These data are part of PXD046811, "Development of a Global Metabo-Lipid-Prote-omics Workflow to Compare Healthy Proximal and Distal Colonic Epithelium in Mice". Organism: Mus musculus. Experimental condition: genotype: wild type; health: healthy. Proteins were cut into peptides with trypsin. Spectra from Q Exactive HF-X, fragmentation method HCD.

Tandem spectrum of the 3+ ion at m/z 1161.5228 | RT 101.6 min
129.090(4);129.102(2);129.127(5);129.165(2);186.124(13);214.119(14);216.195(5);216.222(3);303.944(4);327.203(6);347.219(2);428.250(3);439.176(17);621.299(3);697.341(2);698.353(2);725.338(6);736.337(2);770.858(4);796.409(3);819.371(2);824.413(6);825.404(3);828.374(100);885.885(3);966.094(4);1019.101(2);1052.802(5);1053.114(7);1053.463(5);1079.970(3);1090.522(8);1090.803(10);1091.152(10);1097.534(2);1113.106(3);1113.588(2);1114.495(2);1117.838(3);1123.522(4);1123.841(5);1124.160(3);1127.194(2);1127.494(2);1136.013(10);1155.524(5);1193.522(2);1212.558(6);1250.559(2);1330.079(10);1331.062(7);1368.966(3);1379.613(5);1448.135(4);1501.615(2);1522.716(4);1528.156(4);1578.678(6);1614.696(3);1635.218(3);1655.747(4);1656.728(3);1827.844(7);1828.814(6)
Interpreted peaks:
- a2, 186.12
- b2, 214.12
- b3, 327.20
- b4, 428.25
- y5, 621.30
- a6, 697.34
- b6, 725.34
- y12++, 736.34
- a7, 796.41
- y14-H2O++, 819.37
- b7, 824.41
- y14++, 828.37
- y15++, 885.89
- y9-NH3, 1090.52
- b9, 1097.53
- y19-NH3++, 1127.49
- y19++, 1136.01
- p-H2O+++, 1155.52
- y20++, 1193.52
- b10, 1212.56
- y22++, 1330.08
- y23++, 1379.61
- y24++, 1448.14
- y25++, 1528.16
- y26++, 1578.68
- y27++, 1635.22
- y14, 1655.75
- b15, 1827.84
Sequences that fit:
- NVLTC[+57.0215]HVC[+57.0215]LDIC[+57.0215]NIDPSC[+57.0215]GFGSWRPSFRD, probability 90%
Molecular formula: C148H224N44O46S4; Theoretical neutral mass: 3481.5424 Da; Precursor error: +1.2 ppm; Explained intensity: 61%; Bond coverage: 12 of 28; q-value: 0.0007; Protein match: Collagen alpha-3(VI) chain (Col6a3, E9PWQ3); Location: 2577-2605; Taxon: Mus musculus; Precursor neutral mass: 3481.547 Da